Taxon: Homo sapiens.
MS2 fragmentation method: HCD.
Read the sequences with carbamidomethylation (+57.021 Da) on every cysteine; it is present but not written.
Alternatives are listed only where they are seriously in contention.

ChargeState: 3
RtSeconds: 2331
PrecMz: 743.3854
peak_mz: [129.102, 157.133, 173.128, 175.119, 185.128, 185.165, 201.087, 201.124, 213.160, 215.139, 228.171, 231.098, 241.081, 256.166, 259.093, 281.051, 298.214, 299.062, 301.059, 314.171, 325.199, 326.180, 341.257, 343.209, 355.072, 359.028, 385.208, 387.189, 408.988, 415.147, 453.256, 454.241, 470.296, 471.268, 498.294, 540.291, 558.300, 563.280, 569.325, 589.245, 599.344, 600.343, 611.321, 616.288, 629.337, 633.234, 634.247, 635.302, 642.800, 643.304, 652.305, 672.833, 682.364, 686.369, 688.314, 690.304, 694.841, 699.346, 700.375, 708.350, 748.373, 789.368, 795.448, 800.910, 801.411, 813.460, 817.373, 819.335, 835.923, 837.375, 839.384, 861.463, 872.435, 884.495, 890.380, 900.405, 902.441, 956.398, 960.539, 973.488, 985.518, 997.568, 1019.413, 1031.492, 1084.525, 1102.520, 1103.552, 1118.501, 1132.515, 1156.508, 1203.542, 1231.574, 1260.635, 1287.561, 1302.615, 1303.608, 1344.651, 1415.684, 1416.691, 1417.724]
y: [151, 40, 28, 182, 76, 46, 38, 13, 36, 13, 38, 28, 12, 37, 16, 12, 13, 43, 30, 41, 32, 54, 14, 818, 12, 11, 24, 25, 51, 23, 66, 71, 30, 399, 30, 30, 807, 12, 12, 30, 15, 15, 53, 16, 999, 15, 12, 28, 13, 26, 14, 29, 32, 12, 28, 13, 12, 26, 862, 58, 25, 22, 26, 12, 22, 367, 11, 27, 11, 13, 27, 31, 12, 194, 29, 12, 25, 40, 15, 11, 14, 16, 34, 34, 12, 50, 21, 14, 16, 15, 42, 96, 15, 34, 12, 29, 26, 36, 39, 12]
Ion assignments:
  175.119 y1 +R
  343.209 y3 +PA
  471.268 y4 +Q
  558.300 y5 +S
  629.337 y6 +A
  700.375 y7 +A
  813.460 y8 +L
  884.495 y9 +A
  997.568 y10 +L
  213.160 b2 +IV
  341.257 b3 +K
  470.296 b4 +E
  599.344 b5 +E
  686.369 b6 +S
  801.411 b7 +D
  902.441 b8 +T
  1031.492 b9 +E
  1102.520 b10 +A
  1231.574 b11 +E
  616.288 b11^2+
  1344.651 b12 +L
  672.833 b12^2+
  1415.684 b13 +A
  708.350 b13^2+
  835.923 b16^2+ +LAA
  325.199 y3-H2O
  326.180 y3-NH3
  453.256 y4-H2O
  454.241 y4-NH3
  540.291 y5-H2O
  611.321 y6-H2O
  682.364 y7-H2O
  795.448 y8-H2O
  1084.525 b10-H2O
  699.346 b13-H2O^2+
  185.165 a2
  157.133 internal LA-CO
  185.128 internal LA
  201.087 internal EA
  228.171 internal VK
  231.098 internal TE
  241.081 internal EE-H2O
  256.166 internal ALA
  259.093 internal EE
  298.214 internal LAL
  314.171 internal AEL
  385.208 internal AELA
  387.189 internal KEE
  1416.691 b13 isotope
Top hit: IVKEESDTEAELALAASQPAR
Confidence in the match: secure, 99%
Theoretical neutral mass: 2227.1332 Da | Intensity explained: 83% | From protein: Zinc finger protein 18 (ZNF18, P17022) | Stretches of unproven order: I1-V2, P19-A20